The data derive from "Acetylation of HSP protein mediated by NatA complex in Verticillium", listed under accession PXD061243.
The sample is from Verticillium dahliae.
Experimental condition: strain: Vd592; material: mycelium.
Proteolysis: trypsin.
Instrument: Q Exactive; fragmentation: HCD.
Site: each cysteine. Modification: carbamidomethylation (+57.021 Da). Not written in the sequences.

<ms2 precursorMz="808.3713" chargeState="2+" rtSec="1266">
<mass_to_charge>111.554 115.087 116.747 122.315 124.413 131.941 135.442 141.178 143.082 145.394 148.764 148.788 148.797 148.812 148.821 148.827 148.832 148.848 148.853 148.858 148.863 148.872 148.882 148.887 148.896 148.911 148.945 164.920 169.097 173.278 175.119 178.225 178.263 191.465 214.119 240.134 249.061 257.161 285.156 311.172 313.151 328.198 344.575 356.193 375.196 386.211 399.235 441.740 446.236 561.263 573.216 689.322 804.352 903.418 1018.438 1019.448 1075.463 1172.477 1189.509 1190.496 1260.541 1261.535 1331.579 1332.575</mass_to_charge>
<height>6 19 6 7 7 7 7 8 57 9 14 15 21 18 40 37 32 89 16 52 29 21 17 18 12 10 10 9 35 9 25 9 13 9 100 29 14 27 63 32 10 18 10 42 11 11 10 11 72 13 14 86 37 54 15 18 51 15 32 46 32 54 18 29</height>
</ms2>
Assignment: AAAAAANGDVN[+0.9840]GADAAER - confident, 99%
Mods: deamidation on N11; Calculated monoisotopic mass: 1614.7234 Da; Backbone bonds with an ion: 14 of 17; Residues whose order the peaks leave open: G12-A13, A16-E17
Assigned peaks: 115.087 -> a2; 143.082 -> b2; 175.119 -> y1; 214.119 -> b3; 257.161 -> a4; 285.156 -> b4; 328.198 -> a5; 356.193 -> b5; 375.196 -> y3; 446.236 -> y4; 561.263 -> y5; 689.322 -> y7; 804.352 -> y8; 903.418 -> y9; 1018.438 -> y10; 1019.448 -> y10+i; 1075.463 -> y11; 1172.477 -> y12-NH3; 1189.509 -> y12; 1260.541 -> y13; 1331.579 -> y14